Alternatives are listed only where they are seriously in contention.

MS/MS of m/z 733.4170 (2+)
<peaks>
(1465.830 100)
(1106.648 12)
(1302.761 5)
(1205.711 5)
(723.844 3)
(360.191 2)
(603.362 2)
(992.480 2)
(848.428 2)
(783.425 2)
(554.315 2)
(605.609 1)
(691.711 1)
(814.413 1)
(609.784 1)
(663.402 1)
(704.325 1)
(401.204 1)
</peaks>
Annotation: p at 1465.830, y10 at 1106.648, y12 at 1302.761, y11 at 1205.711, b3 at 360.191, y11^2 at 603.362, y7 at 783.425
Likeliest peptide: YPVPLLTIYSATK
Probability correct: 90%
Calculated mass: 1464.8228 Da | Mass error: -2.3 ppm | Explained intensity: 89% | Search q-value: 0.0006 | Protein's organism: Bos taurus

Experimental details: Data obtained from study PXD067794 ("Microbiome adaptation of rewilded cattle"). The origin of the sample is Bos taurus. Sample details: material: feces; setting: rewilded free-ranging herd, forest and coastal foraging; extract: microbial cell protein, in-gel tryptic digest. Protease for the digest: trypsin. Instrument: timsTOF Pro.